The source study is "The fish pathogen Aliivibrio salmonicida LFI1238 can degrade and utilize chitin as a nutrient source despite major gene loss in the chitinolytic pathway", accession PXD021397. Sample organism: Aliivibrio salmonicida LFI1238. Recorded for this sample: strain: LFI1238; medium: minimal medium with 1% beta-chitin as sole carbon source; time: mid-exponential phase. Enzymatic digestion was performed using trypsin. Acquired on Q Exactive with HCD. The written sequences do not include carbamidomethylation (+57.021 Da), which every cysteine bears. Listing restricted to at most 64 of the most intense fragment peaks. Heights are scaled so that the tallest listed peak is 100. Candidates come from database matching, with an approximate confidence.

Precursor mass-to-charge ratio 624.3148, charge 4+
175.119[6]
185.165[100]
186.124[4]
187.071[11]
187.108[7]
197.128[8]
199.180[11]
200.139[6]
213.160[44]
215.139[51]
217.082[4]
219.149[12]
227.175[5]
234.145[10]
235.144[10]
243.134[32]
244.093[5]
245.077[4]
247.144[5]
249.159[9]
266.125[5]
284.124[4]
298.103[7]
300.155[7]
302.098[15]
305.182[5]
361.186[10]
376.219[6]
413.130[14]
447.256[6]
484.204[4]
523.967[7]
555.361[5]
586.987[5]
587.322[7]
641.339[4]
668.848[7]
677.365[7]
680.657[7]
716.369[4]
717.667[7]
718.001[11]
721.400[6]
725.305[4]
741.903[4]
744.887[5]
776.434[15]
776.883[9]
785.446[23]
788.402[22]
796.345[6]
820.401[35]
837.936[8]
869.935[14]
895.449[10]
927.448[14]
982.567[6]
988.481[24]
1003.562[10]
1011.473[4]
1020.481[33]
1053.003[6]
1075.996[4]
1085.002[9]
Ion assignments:
234.145 → y2 +SK
305.182 → y3 +A
376.219 → y4 +A
668.848 → y12²⁺
776.883 → y14²⁺ +SE
820.401 → y15²⁺ +S
869.935 → y16²⁺ +V
927.448 → y17²⁺ +D
1020.481 → y19²⁺ +GE
680.657 → y19³⁺
1085.002 → y20²⁺ +E
213.160 → b2 +VI
744.887 → y14-CH4SO²⁺
788.402 → y15-CH4SO²⁺
837.936 → y16-CH4SO²⁺
895.449 → y17-CH4SO²⁺
988.481 → y19-CH4SO²⁺
1011.473 → y19-H2O²⁺
1053.003 → y20-CH4SO²⁺
1075.996 → y20-H2O²⁺
185.165 → a2
300.155 → LEG internal
302.098 → GED internal
Peptide call: VILEGEDVSSELRKEETGM(ox)AASK
P(correct): 99%
Molecular formula: C103H176N28O41S; Theoretical neutral mass: 2493.2268 Da; Error: +1.3 ppm; Intensity explained: 52%; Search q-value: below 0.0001; Protein: Cytidylate kinase (cmk, B6EIX9); Species: Aliivibrio salmonicida; Observed mass: 2493.230 Da